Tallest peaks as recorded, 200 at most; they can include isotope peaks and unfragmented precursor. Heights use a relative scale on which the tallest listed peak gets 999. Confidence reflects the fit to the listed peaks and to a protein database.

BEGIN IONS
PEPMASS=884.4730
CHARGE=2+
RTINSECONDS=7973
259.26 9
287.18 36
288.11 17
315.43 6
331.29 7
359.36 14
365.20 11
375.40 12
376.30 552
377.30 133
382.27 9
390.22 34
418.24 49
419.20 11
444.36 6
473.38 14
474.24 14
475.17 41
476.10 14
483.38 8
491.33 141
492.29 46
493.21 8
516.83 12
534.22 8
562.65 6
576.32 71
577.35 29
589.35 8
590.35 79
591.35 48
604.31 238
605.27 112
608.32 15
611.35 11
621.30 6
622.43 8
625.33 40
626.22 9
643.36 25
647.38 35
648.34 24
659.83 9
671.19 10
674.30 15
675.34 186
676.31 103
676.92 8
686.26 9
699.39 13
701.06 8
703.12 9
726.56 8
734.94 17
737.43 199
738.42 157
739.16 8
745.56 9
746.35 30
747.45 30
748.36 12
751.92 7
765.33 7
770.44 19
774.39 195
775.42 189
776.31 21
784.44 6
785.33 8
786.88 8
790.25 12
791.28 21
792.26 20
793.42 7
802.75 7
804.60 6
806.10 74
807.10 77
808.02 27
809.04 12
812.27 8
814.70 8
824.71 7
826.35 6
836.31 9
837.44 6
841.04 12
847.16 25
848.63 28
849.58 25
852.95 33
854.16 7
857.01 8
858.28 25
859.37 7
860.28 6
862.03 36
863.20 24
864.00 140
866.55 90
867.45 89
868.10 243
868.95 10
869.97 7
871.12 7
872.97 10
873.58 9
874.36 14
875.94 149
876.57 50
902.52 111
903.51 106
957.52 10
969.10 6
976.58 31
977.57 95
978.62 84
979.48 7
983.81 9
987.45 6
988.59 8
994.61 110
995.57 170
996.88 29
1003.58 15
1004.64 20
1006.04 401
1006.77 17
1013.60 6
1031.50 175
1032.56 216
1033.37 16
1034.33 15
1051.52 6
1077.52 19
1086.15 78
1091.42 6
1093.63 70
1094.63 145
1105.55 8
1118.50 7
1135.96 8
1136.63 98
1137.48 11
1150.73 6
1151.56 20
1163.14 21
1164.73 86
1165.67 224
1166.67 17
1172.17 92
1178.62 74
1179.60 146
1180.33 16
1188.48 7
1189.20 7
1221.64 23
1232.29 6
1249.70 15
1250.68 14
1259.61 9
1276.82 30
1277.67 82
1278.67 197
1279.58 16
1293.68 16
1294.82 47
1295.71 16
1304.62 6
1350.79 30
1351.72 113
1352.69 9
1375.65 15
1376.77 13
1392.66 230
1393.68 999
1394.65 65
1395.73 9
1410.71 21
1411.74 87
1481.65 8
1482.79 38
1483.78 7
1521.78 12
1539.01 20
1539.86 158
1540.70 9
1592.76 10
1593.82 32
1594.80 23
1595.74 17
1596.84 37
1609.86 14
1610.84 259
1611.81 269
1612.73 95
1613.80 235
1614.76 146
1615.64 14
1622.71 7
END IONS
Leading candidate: [TMT6plex]-GMGEAVQEFVDK[TMT6plex] - confident, 99%
Chemical formula: C72[13C]8H128N16[15N]2O24S | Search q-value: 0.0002 | Source protein: Double-strand break repair protein MRE11 (MRE11, P49959)
Peak assignments: 376.30 y1, 604.31 b4, 1392.66 b11, 737.43 y4, 774.39 b6, 675.34 b5, 1031.50 b8, 491.33 y2, 377.30 y1 13C, 605.27 b4 13C, 902.52 b7, 994.61 y6, 676.31 b5 13C, 977.57 y6-NH3, 866.55 y5, 1164.73 y8, 1277.67 b10, 590.35 y3, 1178.62 b9, 576.32 a4, 1093.63 y7, 418.24 b2, 492.29 y2 13C, 475.17 b3, 287.18 b1, 390.22 a2, 976.58 y6-H2O, 1350.79 y10, 476.10 b3 13C, 419.20 b2 13C

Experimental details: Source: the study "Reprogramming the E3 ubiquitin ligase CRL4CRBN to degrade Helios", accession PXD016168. The sample material stems from Homo sapiens. Recorded for this sample: run type: fraction series; strain: Jurkat; material: cells; health: T-cell acute lymphoblastic leukemia cell line; time: 4 hours; tmt channels: vehicle (DMSO) x3, ALV1 1 µM, ALV2 1 µM; fraction: 9. Protein cleavage by trypsin. Note that the data were acquired on Orbitrap Fusion Lumos with CID fragmentation. Fragment masses are of low resolution, good to about 0.5 m/z.